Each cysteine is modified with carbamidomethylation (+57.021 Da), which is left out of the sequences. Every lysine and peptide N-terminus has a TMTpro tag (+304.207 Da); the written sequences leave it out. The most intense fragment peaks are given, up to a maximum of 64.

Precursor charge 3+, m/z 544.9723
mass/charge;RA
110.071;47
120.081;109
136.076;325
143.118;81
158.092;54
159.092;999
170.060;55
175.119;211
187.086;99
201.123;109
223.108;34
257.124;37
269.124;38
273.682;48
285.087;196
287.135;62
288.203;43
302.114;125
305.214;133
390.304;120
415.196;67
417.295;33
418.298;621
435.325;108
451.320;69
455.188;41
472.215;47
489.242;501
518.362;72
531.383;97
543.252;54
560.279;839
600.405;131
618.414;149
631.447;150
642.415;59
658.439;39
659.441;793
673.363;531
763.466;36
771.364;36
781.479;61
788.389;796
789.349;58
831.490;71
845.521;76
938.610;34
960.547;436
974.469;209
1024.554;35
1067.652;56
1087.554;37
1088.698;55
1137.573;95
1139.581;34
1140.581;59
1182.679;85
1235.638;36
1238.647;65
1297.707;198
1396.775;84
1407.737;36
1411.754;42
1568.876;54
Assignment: LQLWDIAGQER (0.99)
Cleavages seen: 8 of 10; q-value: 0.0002; Neutral mass: 1631.895 Da; Stretches of unproven order: G8-E10
Fragment annotation: 158.092 -> y1-NH3 | 159.092 -> immonium W | 175.119 -> y1 | 257.124 -> int AGQ | 287.135 -> y2-NH3 | 302.114 -> int WD | 305.214 -> intact tag | 390.304 -> a1 | 415.196 -> y3-NH3 | 418.298 -> b1 | 472.215 -> y4-NH3 | 489.242 -> y4 | 518.362 -> a2 | 543.252 -> y5-NH3 | 560.279 -> y5 | 631.447 -> a3 | 642.415 -> b3-NH3 | 659.441 -> b3 | 673.363 -> y6 | 771.364 -> y7-NH3 | 788.389 -> y7 | 845.521 -> b4 | 960.547 -> b5 | 974.469 -> y8 | 1087.554 -> y9

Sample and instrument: The sample was taken from Rattus norvegicus. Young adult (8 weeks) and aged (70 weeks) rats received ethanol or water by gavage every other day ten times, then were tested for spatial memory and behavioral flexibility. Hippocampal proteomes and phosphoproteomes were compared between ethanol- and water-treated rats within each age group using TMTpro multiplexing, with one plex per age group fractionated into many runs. Sample details: material: hippocampus; time: aged (70 weeks old at start); tmt mix: ethanol gavage and water gavage rats; fraction: 10. Digest: trypsin. Data were collected on Q Exactive HF.